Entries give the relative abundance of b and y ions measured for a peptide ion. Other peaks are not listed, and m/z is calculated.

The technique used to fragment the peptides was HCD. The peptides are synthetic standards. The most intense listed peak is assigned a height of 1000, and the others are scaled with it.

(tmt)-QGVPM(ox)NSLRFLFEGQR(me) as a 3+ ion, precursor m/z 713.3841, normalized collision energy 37
mz 120.081 abund 120 <imm F>
mz 189.135 abund 530 <y(1)>
mz 317.193 abund 20 <y(2)>
mz 358.229 abund 300 <b(1)>
mz 374.215 abund 490 <y(3)>
mz 415.250 abund 300 <b(2)>
mz 503.257 abund 100 <y(4)>
mz 514.319 abund 1000 <b(3)>
mz 533.793 abund 30 <y(8)++>
mz 590.335 abund 90 <y(9)++>
mz 614.837 abund 40 <b(9)++>
mz 633.851 abund 60 <y(10)++>
mz 650.326 abund 230 <y(5)>
mz 690.873 abund 140 <y(11)++>
mz 744.913 abund 50 <b(11)++>
mz 758.407 abund 30 <b(5)>
mz 763.410 abund 170 <y(6)>
mz 812.917 abund 40 <y(13)++>
mz 818.448 abund 40 <b(12)++>
mz 882.969 abund 50 <b(13)++>
mz 890.962 abund 40 <y(15)++>
mz 910.478 abund 240 <y(7)>
mz 911.480 abund 140 <b(14)++>
mz 975.509 abund 50 <b(15)++>

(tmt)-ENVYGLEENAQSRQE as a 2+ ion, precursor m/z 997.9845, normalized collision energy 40
mz 276.119 abund 90 <y(2)>
mz 359.213 abund 740 <b(1)>
mz 432.220 abund 70 <y(3)>
mz 473.256 abund 1000 <b(2)>
mz 519.252 abund 100 <y(4)>
mz 572.324 abund 450 <b(3)>
mz 647.311 abund 50 <y(5)>
mz 718.348 abund 90 <y(6)>
mz 735.387 abund 200 <b(4)>
mz 792.409 abund 270 <b(5)>
mz 832.391 abund 150 <y(7)>
mz 860.429 abund 20 <b(13)++>
mz 905.493 abund 130 <b(6)>
mz 961.433 abund 100 <y(8)>
mz 1034.536 abund 90 <b(7)>
mz 1090.476 abund 40 <y(9)>
mz 1163.578 abund 40 <b(8)>
mz 1203.560 abund 20 <y(10)>
mz 1260.582 abund 80 <y(11)>
mz 1277.621 abund 30 <b(9)>
mz 1348.658 abund 10 <b(10)>
mz 1423.645 abund 30 <y(12)>

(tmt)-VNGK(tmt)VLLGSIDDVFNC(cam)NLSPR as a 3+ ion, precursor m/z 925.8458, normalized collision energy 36
mz 175.119 abund 80 <y(1)>
mz 272.172 abund 190 <y(2)>
mz 329.239 abund 220 <b(1)>
mz 359.204 abund 150 <y(3)>
mz 429.284 abund 210 <b(4)++>
mz 443.282 abund 100 <b(2)>
mz 472.288 abund 70 <y(4)>
mz 478.818 abund 500 <b(5)++>
mz 500.303 abund 30 <b(3)>
mz 535.360 abund 880 <b(6)++>
mz 586.331 abund 70 <y(5)>
mz 591.902 abund 650 <b(7)++>
mz 620.413 abund 330 <b(8)++>
mz 663.929 abund 470 <b(9)++>
mz 720.471 abund 150 <b(10)++>
mz 746.361 abund 110 <y(6)>
mz 777.985 abund 430 <b(11)++>
mz 835.498 abund 1000 <b(12)++>
mz 857.561 abund 50 <b(4)>
mz 860.404 abund 200 <y(7)>
mz 885.032 abund 310 <b(13)++>
mz 956.629 abund 60 <b(5)>
mz 958.567 abund 130 <b(14)++>
mz 1007.473 abund 350 <y(8)>
mz 1015.588 abund 110 <b(15)++>
mz 1069.713 abund 80 <b(6)>
mz 1095.603 abund 20 <b(16)++>
mz 1106.541 abund 450 <y(9)>
mz 1138.617 abund 20 <y(18)++>
mz 1152.625 abund 60 <b(17)++>
mz 1167.128 abund 50 <y(19)++>
mz 1182.797 abund 50 <b(7)>
mz 1209.167 abund 40 <b(18)++>
mz 1221.568 abund 370 <y(10)>
mz 1224.149 abund 160 <y(20)++>
mz 1239.819 abund 30 <b(8)>
mz 1252.683 abund 40 <b(19)++>
mz 1301.209 abund 120 <b(20)++>
mz 1326.851 abund 30 <b(9)>
mz 1336.595 abund 280 <y(11)>
mz 1449.679 abund 80 <y(12)>
mz 1536.711 abund 90 <y(13)>
mz 1554.962 abund 10 <b(11)>
mz 1593.733 abund 310 <y(14)>
mz 1669.989 abund 10 <b(12)>
mz 1706.817 abund 130 <y(15)>
mz 1819.901 abund 70 <y(16)>
mz 1918.969 abund 20 <y(17)>

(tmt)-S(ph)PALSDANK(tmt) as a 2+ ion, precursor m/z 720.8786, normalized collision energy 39
mz 376.276 abund 600 <y(1)>
mz 397.169 abund 950 <b(1)>
mz 490.319 abund 350 <y(2)>
mz 522.798 abund 40 <y(8)++>
mz 561.356 abund 1000 <y(3)>
mz 565.258 abund 120 <b(3)>
mz 676.383 abund 260 <y(4)>
mz 678.343 abund 100 <b(4)>
mz 763.415 abund 540 <y(5)>
mz 876.499 abund 270 <y(6)>
mz 880.401 abund 60 <b(6)>
mz 947.536 abund 120 <y(7)>
mz 1044.589 abund 710 <y(8)>

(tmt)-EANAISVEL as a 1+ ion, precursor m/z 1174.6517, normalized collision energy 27
mz 359.213 abund 130 <b(1)>
mz 430.250 abund 110 <b(2)>
mz 544.293 abund 200 <b(3)>
mz 615.330 abund 540 <b(4)>
mz 728.414 abund 1000 <b(5)>
mz 815.446 abund 520 <b(6)>
mz 914.514 abund 540 <b(7)>
mz 1043.557 abund 570 <b(8)>

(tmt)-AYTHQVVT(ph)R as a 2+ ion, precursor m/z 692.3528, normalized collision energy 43
mz 175.119 abund 690 <y(1)>
mz 301.207 abund 640 <b(1)>
mz 351.692 abund 360 <b(4)++>
mz 415.722 abund 1000 <b(5)++>
mz 464.271 abund 440 <b(2)>
mz 465.256 abund 230 <b(6)++>
mz 565.318 abund 660 <b(3)>
mz 702.377 abund 720 <b(4)>
mz 830.436 abund 530 <b(5)>
mz 929.504 abund 180 <b(6)>

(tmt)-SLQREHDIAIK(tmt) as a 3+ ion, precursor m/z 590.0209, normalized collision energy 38
mz 317.202 abund 70 <b(1)>
mz 357.727 abund 80 <b(4)++>
mz 376.276 abund 540 <y(1)>
mz 422.248 abund 70 <b(5)++>
mz 430.286 abund 60 <b(2)>
mz 463.287 abund 50 <y(6)++>
mz 489.360 abund 210 <y(2)>
mz 490.777 abund 50 <b(6)++>
mz 548.291 abund 1000 <b(7)++>
mz 558.345 abund 90 <b(3)>
mz 560.397 abund 380 <y(3)>
mz 604.833 abund 130 <b(8)++>
mz 640.351 abund 240 <b(9)++>
mz 673.481 abund 410 <y(4)>
mz 696.893 abund 80 <b(10)++>
mz 788.508 abund 150 <y(5)>
mz 1095.574 abund 80 <b(7)>

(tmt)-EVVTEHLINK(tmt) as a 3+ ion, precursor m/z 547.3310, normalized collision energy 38
mz 359.213 abund 120 <b(1)>
mz 376.276 abund 320 <y(1)>
mz 427.276 abund 60 <y(5)++>
mz 458.281 abund 220 <b(2)>
mz 462.753 abund 710 <b(6)++>
mz 490.319 abund 850 <y(2)>
mz 519.295 abund 110 <b(7)++>
mz 557.350 abund 260 <b(3)>
mz 575.837 abund 20 <b(8)++>
mz 603.403 abund 960 <y(3)>
mz 641.390 abund 70 <y(9)++>
mz 658.397 abund 270 <b(4)>
mz 716.487 abund 350 <y(4)>
mz 787.440 abund 1000 <b(5)>
mz 853.546 abund 30 <y(5)>
mz 924.499 abund 80 <b(6)>

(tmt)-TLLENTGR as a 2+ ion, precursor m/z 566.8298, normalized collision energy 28
mz 175.119 abund 880 <y(1)>
mz 232.140 abund 130 <y(2)>
mz 331.218 abund 670 <b(1)>
mz 333.188 abund 100 <y(3)>
mz 444.302 abund 430 <b(2)>
mz 447.231 abund 880 <y(4)>
mz 557.386 abund 470 <b(3)>
mz 576.274 abund 350 <y(5)>
mz 686.429 abund 1000 <b(4)>
mz 689.358 abund 400 <y(6)>
mz 800.472 abund 360 <b(5)>
mz 802.442 abund 630 <y(7)>
mz 901.519 abund 160 <b(6)>
mz 958.541 abund 410 <b(7)>

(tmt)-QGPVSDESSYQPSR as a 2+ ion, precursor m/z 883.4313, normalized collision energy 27
mz 175.119 abund 140 <y(1)>
mz 358.229 abund 1000 <b(1)>
mz 359.204 abund 310 <y(3)>
mz 415.250 abund 370 <b(2)>
mz 487.262 abund 110 <y(4)>
mz 611.371 abund 190 <b(4)>
mz 698.403 abund 120 <b(5)>
mz 813.430 abund 800 <b(6)>
mz 824.390 abund 340 <y(7)>
mz 942.473 abund 290 <b(7)>
mz 953.432 abund 890 <y(8)>
mz 1068.459 abund 110 <y(9)>
mz 1155.491 abund 140 <y(10)>
mz 1351.612 abund 170 <y(12)>
mz 1407.659 abund 320 <b(11)>
mz 1408.634 abund 660 <y(13)>

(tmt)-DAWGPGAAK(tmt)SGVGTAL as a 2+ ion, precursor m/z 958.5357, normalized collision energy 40
mz 132.102 abund 10 <y(1)>
mz 203.139 abund 30 <y(2)>
mz 345.197 abund 1000 <b(1)>
mz 416.234 abund 800 <b(2)>
mz 602.314 abund 340 <b(3)>
mz 656.874 abund 80 <b(9)++>
mz 659.335 abund 290 <b(4)>
mz 700.390 abund 60 <b(10)++>
mz 728.901 abund 120 <b(11)++>
mz 756.388 abund 20 <b(5)>
mz 778.435 abund 40 <b(12)++>
mz 806.946 abund 50 <b(13)++>
mz 813.409 abund 110 <b(6)>
mz 857.470 abund 50 <b(14)++>
mz 884.446 abund 130 <b(7)>
mz 892.988 abund 10 <b(15)++>
mz 955.484 abund 80 <b(8)>
mz 961.588 abund 60 <y(8)>
mz 1032.625 abund 50 <y(9)>
mz 1103.662 abund 20 <y(10)>
mz 1160.684 abund 10 <y(11)>
mz 1257.736 abund 50 <y(12)>
mz 1314.758 abund 40 <y(13)>
mz 1500.837 abund 10 <y(14)>

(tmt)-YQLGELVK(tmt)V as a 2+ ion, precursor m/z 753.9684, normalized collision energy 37
mz 393.234 abund 720 <b(1)>
mz 475.344 abund 650 <y(2)>
mz 521.292 abund 1000 <b(2)>
mz 574.413 abund 270 <y(3)>
mz 634.376 abund 320 <b(3)>
mz 687.497 abund 230 <y(4)>
mz 691.398 abund 210 <b(4)>
mz 695.429 abund 620 <b(8)++>
mz 816.539 abund 110 <y(5)>
mz 820.440 abund 620 <b(5)>
mz 873.561 abund 440 <y(6)>
mz 933.524 abund 450 <b(6)>
mz 986.645 abund 290 <y(7)>
mz 1032.593 abund 470 <b(7)>
mz 1114.703 abund 240 <y(8)>

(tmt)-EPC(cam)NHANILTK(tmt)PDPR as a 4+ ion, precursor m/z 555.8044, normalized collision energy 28
mz 175.119 abund 30 <y(1)>
mz 272.172 abund 810 <y(2)>
mz 359.213 abund 20 <b(1)>
mz 434.203 abund 110 <b(5)++>
mz 469.721 abund 110 <b(6)++>
mz 497.626 abund 10 <y(11)+++>
mz 526.743 abund 100 <b(7)++>
mz 528.324 abund 30 <y(7)++>
mz 579.655 abund 80 <b(11)+++>
mz 583.285 abund 90 <b(8)++>
mz 584.866 abund 10 <y(8)++>
mz 621.335 abund 20 <y(14)+++>
mz 639.827 abund 40 <b(9)++>
mz 641.888 abund 80 <y(9)++>
mz 650.349 abund 1000 <b(13)+++>
mz 677.406 abund 60 <y(10)++>
mz 730.339 abund 30 <b(4)>